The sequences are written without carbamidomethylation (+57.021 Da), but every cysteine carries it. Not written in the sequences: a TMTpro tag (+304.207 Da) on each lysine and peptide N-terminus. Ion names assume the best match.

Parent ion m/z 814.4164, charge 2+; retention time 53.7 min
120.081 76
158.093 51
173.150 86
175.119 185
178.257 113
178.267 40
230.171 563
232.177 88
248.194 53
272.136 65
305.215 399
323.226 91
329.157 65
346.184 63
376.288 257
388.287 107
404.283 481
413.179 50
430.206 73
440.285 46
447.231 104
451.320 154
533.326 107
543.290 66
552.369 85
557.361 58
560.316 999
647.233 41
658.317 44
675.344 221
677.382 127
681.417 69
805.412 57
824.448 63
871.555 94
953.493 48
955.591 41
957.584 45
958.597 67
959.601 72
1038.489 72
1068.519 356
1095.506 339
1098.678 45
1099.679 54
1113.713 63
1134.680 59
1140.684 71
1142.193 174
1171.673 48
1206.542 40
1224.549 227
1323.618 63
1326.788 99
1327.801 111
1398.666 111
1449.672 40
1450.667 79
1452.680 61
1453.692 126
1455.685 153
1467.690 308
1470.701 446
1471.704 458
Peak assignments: 175.12 y1 +R, 346.18 y3 +GN, 447.23 y4 +T, 560.32 y5 +L, 675.34 y6 +D, 1038.49 y9 +SFE, 1095.51 y10 +G, 1224.55 y11 +E, 404.28 b1 +V, 533.33 b2 +E, 677.38 b4 +GS, 824.45 b5 +F, 953.49 b6 +E, 1068.52 b7 +D, 158.09 y1-NH3, 272.14 y2-NH3, 329.16 y3-NH3, 430.21 y4-NH3, 543.29 y5-NH3, 658.32 y6-NH3, 1206.54 y11-H2O, 376.29 a1, 805.41 precursor-H2O++, 120.08 imm. F, 305.22 cleaved tag
Candidate peptides:
  VEGSFEDLTGNR - 99%
Error: +0.5 ppm; Backbone bonds with an ion: 10 of 11; Organism: Mus musculus

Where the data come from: The sample comes from Mus musculus. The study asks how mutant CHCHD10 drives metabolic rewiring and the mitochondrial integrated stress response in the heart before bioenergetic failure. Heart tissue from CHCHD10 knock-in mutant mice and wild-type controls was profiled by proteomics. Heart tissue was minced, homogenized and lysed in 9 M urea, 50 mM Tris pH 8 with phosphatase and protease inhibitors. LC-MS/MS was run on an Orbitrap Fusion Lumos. Sample details: material: heart. Protein cleavage by trypsin. Run on Orbitrap Fusion Lumos, fragmented with HCD.